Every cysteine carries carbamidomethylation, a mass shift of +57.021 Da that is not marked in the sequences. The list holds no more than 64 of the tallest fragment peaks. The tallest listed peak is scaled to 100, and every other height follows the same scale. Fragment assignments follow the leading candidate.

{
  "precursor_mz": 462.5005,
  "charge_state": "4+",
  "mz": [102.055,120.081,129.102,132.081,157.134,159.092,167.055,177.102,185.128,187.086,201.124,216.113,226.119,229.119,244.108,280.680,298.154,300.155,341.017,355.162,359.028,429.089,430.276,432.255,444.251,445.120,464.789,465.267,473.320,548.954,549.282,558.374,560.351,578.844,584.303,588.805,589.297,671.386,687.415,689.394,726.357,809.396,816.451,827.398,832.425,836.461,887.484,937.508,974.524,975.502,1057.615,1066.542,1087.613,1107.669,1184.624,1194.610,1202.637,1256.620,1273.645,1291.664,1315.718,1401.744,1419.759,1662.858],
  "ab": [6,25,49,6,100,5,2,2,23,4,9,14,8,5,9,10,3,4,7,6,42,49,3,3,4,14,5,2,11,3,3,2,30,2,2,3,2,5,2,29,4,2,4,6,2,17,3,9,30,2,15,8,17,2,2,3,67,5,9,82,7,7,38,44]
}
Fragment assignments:
y(4)	473.320
y(5) +S	560.351
y(5)^2+	280.680
y(6) +E	689.394
y(7) +F	836.461
y(8) +T	937.508
y(10) +QE	1194.610
y(11) +P	1291.664
y(12) +K	1419.759
y(14) +GW	1662.858
b(2) +AL	185.128
y(1)-18	129.102
y(6)-18	671.386
y(10)-18^2+	588.805
y(10)-17^2+	589.297
y(11)-18	1273.645
y(12)-18	1401.744
a(2)	157.134
internal GW-28	216.113
internal PQ	226.119
internal GW	244.108
internal PQE	355.162
imm(E)	102.055
imm(F)	120.081
imm(W)	159.092
Peptide call: ALGWKPQETFESGIRK (0.99)
Modified residues: none
Elemental formula: C84H131N23O24
Precursor error: -0.5 ppm
Cleavages seen: 9 of 15
Source protein: dTDP-glucose 4,6-dehydratase 1 (rfbB, P37759)
Residues: 314-329
Taxon: Escherichia coli
Measured neutral mass: 1845.973 Da
Residues the ladder does not order: A1-L2, G3-W4, Q7-E8, G13-K16

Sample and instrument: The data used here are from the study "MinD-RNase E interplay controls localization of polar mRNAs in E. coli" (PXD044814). Organism(s): Escherichia coli. Sample details: strain: chi1488 (minicell-producing); material: minicells (cell poles); extract: anti-GFP pull-down of MS2-GFP-bound RNA, on-bead tryptic digest. The enzyme used for digestion was trypsin. What were the spectra measured on? Q Exactive Plus. Processing: isotope clusters collapsed and converted to charge 1; other peaks left as measured.